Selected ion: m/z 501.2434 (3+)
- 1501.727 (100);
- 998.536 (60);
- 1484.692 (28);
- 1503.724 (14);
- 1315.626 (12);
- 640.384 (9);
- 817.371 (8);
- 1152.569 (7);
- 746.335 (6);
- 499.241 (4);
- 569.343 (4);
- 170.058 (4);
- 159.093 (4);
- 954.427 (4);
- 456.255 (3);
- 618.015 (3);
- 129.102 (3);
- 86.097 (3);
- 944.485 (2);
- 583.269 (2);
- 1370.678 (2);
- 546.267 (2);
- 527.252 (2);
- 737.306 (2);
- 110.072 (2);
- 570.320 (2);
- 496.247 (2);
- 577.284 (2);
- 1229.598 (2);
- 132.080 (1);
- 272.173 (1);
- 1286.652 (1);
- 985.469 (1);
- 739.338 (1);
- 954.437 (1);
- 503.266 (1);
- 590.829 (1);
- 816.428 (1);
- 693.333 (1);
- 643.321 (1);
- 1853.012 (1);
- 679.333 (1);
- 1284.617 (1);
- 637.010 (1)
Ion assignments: 496.247 -> y4; 583.269 -> y5 +S; 746.335 -> y6 +Y; 817.371 -> y7 +A; 954.427 -> y8 +H; 527.252 -> y9^2+ +V; 1152.569 -> y10 +V; 1315.626 -> y11 +Y; 129.102 -> y1-H2O; 110.072 -> Imm-H; 159.093 -> Imm-W
Hits:
1. WYVVHAYSGYEK [very high]
Molecular formula: C73H96N16O19
Calculated mass: 1500.7038 Da
Explained intensity: 16%
Bonds covered: 8 of 11
Taxon: Pseudomonas fluorescens
Precursor neutral mass: 1500.708 Da
Residues the ladder does not order: G9-K12

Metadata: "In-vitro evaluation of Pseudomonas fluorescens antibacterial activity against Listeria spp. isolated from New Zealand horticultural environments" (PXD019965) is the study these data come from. Taxon: Pseudomonas fluorescens. Cultures grown 24 h in BHI broth, pelleted; whole-cell lysates urea-denatured, cysteines alkylated with iodoacetamide, trypsin digested; nanoLC-MS/MS on TripleTOF 6600 with information-dependent acquisition, ProteinPilot search against UniProt P. fluorescens. Sample details: material: cells; medium: BHI broth; time: 24 h growth; extract: whole-cell lysate, tryptic digest. Protein cleavage by trypsin. Which instrument? TripleTOF 6600.